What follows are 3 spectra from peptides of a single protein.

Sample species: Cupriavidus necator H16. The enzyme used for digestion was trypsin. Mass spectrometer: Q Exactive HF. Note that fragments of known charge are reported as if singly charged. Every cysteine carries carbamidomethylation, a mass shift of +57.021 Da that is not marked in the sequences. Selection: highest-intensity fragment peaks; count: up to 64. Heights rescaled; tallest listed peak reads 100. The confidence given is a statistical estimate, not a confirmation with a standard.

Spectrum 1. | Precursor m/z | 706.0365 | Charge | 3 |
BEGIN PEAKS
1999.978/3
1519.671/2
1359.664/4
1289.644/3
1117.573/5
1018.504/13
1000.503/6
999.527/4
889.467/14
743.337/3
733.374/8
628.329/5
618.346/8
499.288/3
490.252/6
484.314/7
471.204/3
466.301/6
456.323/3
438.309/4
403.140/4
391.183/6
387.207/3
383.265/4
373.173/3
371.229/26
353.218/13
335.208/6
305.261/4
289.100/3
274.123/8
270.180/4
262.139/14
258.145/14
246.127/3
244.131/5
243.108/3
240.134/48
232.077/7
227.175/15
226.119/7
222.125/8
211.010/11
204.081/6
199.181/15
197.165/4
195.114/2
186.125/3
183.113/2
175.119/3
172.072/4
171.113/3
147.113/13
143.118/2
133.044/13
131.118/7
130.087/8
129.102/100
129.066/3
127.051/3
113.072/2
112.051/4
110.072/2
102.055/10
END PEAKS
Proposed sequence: EKIILCAGNVEGVDKVEDK
Certainty: high, 99%
Could also be: n/a
Matched peaks:
a1 102.06
internal AG 129.07
y1-H2O 129.10
y1-NH3 130.09
immonium C(cam) 133.04
y1 147.11
internal GN 172.07
internal II-CO 199.18
internal CA-CO 204.08
internal II 227.18
internal CA 232.08
b2-H2O 240.13
internal AGN 243.11
y2-H2O 244.13
internal LC-CO 246.13
b2 258.15
y2 262.14
internal LC 274.12
b3-H2O 353.22
b3 371.23
y3-H2O 373.17
internal ILC 387.21
y3 391.18
internal CAGN 403.14
b4-H2O 466.30
b4 484.31
y4 490.25
y5 618.35
y6 733.37
y8 889.47
b9 999.53
y9-H2O 1000.50
y9 1018.50
y10 1117.57
y13 1359.66

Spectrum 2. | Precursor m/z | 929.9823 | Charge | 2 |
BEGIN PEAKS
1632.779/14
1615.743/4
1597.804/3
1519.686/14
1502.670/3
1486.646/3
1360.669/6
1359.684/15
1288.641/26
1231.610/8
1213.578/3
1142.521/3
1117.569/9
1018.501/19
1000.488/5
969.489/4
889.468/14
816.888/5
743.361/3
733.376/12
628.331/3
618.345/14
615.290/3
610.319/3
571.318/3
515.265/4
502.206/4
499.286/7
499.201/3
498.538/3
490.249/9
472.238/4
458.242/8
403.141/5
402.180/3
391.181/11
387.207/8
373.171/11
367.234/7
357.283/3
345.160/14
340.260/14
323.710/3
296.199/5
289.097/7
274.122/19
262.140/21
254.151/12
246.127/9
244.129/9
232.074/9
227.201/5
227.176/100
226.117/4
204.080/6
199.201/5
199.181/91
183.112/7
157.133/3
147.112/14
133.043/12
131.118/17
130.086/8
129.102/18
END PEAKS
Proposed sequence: IILCAGNVEGVDKVEDK
Certainty: high, 99%
Could also be: n/a
Matched peaks:
y1-H2O 129.10
y1-NH3 130.09
immonium C(cam) 133.04
y1 147.11
a2 199.18
internal CA-CO 204.08
b2 227.18
internal CA 232.07
y2-H2O 244.13
internal LC-CO 246.13
y2 262.14
internal LC 274.12
internal CAG 289.10
b3 340.26
internal LCA 345.16
y3-H2O 373.17
internal ILC 387.21
y3 391.18
internal LCAG 402.18
internal CAGN 403.14
internal ILCA 458.24
y4-H2O 472.24
y4 490.25
b5 571.32
y5 618.35
y6 733.38
y15++ 816.89
y8 889.47
y9-H2O 1000.49
y9 1018.50
y10 1117.57
y11 1231.61
y12 1288.64
y13 1359.68
y14-NH3 1502.67
y14 1519.69
b15 1597.80
y15-NH3 1615.74
y15 1632.78

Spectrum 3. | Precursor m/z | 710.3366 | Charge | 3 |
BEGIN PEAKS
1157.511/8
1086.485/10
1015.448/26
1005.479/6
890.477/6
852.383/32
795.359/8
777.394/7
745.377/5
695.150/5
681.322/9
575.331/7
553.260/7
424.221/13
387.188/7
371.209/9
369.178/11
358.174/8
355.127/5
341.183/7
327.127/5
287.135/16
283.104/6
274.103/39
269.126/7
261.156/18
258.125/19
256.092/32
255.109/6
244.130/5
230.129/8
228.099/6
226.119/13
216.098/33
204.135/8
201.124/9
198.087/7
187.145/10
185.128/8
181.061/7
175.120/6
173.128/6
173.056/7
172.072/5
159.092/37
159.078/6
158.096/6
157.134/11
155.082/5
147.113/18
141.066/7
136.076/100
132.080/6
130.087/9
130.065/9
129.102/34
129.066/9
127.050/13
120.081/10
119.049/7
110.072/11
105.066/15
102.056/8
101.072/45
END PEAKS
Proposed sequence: GDTLWAISQAAYGNGAEYNK
Certainty: high, 99%
Could also be: n/a
Matched peaks:
immonium Q 101.07
immonium E 102.06
internal GA 129.07
y1-H2O 129.10
y1-NH3 130.09
immonium Y 136.08
y1 147.11
internal AI-CO 157.13
immonium W 159.09
internal GN 172.07
b2 173.06
internal IS-CO 173.13
internal AI 185.13
internal SQ-H2O 198.09
internal IS 201.12
internal SQ 216.10
internal WA-CO 230.13
y2-NH3 244.13
b3-H2O 256.09
internal WA 258.13
y2 261.16
internal SQA-H2O 269.13
b3 274.10
internal SQA 287.14
internal SQAA 358.17
b4-H2O 369.18
internal LWA 371.21
b4 387.19
y3 424.22
y4 553.26
y6 681.32
y7 795.36
y8 852.38
y9 1015.45
y10 1086.49
y11 1157.51

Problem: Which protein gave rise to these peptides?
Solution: Potassium binding protein Kbp (lysM, Q0KCT9).

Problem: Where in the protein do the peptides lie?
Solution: EKIILCAGNVEGVDKVEDK (85-103), IILCAGNVEGVDKVEDK (87-103), GDTLWAISQAAYGNGAEYNK (121-140).

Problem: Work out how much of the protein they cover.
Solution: That is 39 of 167 residues, so 23%.